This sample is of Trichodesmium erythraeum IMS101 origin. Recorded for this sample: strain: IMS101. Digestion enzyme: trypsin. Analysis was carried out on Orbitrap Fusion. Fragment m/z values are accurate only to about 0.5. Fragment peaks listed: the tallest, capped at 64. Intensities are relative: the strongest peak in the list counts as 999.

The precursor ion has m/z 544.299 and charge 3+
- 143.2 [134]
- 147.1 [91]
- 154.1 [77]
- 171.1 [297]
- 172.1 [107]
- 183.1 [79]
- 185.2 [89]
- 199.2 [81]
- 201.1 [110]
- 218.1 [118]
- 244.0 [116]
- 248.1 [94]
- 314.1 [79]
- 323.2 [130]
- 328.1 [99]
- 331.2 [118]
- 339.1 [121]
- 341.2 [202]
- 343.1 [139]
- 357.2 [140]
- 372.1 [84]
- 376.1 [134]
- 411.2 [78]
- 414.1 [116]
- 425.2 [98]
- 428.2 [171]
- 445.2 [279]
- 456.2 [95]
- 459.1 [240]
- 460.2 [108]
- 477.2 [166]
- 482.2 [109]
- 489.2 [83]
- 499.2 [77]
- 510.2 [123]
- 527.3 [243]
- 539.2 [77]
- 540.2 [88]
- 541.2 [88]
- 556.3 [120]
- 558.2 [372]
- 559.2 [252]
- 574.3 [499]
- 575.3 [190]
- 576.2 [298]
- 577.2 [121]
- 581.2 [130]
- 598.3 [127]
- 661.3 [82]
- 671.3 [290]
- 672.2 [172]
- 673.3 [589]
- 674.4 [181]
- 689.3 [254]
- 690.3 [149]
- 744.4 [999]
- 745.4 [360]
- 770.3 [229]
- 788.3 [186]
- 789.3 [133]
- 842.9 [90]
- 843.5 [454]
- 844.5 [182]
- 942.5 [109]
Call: SC(cam)QTVLVVAVENLAK (almost certain, 99%)
Mods: carbamidomethylation on C2 | Elemental formula: C70H123N19O23S | Theoretical neutral mass: 1629.8760 Da | Intensity explained: 63% | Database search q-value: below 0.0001 | Source protein: Isoleucine--tRNA ligase (ileS, Q10YK7) | Stretches of unproven order: S1-C2
Interpreted peaks: 147.1 (y1), 218.1 (y2), 248.1 (b2), 314.1 (y3-NH3), 331.2 (y3), 376.1 (b3), 428.2 (y4-NH3), 445.2 (y4), 459.1 (b4-H2O), 477.2 (b4), 556.3 (y5-H2O), 558.2 (b5-H2O), 574.3 (y5), 575.3 (y5 isotope), 576.2 (b5), 577.2 (b5 isotope), 661.3 (a6), 671.3 (b6-H2O), 673.3 (y6), 674.4 (y6 isotope), 689.3 (b6), 690.3 (b6 isotope), 744.4 (y7), 745.4 (y7 isotope), 770.3 (b7-H2O), 788.3 (b7), 843.5 (y8), 844.5 (y8 isotope), 942.5 (y9)